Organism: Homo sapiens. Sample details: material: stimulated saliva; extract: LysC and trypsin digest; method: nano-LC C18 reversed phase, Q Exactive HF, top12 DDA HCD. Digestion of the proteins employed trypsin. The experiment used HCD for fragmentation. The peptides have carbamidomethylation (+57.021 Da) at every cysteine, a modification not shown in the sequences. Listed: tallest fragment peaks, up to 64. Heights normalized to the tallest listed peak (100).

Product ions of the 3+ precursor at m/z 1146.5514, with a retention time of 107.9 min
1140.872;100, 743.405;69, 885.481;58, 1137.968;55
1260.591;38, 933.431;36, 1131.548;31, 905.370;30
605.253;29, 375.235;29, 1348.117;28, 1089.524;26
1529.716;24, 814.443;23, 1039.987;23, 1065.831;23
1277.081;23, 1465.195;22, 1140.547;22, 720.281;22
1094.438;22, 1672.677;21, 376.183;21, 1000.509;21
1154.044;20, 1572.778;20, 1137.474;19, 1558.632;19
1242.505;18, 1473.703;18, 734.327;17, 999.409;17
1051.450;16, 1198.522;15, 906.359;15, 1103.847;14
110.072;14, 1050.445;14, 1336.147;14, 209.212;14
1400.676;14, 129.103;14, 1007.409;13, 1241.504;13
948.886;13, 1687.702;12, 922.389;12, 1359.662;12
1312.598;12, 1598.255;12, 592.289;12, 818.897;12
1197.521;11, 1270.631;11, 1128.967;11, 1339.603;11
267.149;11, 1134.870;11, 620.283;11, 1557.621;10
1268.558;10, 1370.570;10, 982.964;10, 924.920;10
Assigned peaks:
  375.235 y3
  743.405 y7
  814.443 y8
  885.481 y9
  1000.509 y10
  1131.548 y11
  1260.591 y12
  1359.662 y13
  1473.703 y14
  1572.778 y15
  1270.631 y25++
  1336.147 y26++
  1400.676 y27++
  1465.195 y28++
  1529.716 y29++
  1598.255 y30++
  1065.831 y30+++
  1103.847 y31+++
  818.897 b14++
  933.431 b17++
  982.964 b18++
  1039.987 b19++
  1089.524 b20++
  1154.044 b21++
  1277.081 b23++
  1312.598 b24++
  1348.117 b25++
  620.283 b5-H2O
  924.920 b17-NH3++
  1268.558 b23-NH3++
  1339.603 b25-NH3++
  1140.547 precursor-H2O+++
  1140.872 precursor-NH3+++
  110.072 immonium H
Best match: KNHEEEMNALRGQVGGDVNVEMDAAPGVDLSR [99%]
Mods: none | Theoretical neutral mass: 3436.6100 Da | Error: +6.5 ppm | Share of listed intensity explained: 61% | Bond coverage: 18 of 31 | Protein: Keratin, type I cytoskeletal 14 (KRT14, P02533) | Position in protein: 251-282 | Organism: Homo sapiens | Residues the ladder does not order: N8-V14, G15-D17, P26-D29, L30-R32
Likely interfering peptide: FFTSHNGMQFSTWDNDNDK, charge 2, m/z 1145.98; its peaks: y3 376.183, y5 605.253, y6 720.281, b6 734.327, y7 906.359, b8 922.389, y8 1007.409, b9 1050.445, y9 1094.438, b10 1197.521, y10 1241.504, y13 1557.621